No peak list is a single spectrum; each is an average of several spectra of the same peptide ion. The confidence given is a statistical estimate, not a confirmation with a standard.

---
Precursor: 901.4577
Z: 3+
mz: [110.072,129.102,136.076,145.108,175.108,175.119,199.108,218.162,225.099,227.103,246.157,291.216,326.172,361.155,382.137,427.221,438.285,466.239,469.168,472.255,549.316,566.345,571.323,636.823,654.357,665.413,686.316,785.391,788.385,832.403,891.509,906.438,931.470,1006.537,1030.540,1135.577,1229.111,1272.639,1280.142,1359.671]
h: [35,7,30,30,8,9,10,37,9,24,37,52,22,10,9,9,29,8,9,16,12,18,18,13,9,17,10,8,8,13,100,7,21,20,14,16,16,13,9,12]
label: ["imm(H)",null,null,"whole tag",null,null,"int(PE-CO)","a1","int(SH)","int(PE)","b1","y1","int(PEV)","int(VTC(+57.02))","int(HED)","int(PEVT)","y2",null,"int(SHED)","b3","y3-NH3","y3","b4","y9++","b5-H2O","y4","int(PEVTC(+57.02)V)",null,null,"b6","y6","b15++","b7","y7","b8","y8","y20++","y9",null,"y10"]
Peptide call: (+144.10)-TPEVTC(+57.02)VVVDVSHEDPEVQFK(+144.10) (firm, 99%)
Chemical formula: C113[13C]6H188N28[15N]2O39S | Bond coverage: 15 of 20

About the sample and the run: The sample derives from Plasmodium falciparum. Ion dissociation was performed by HCD.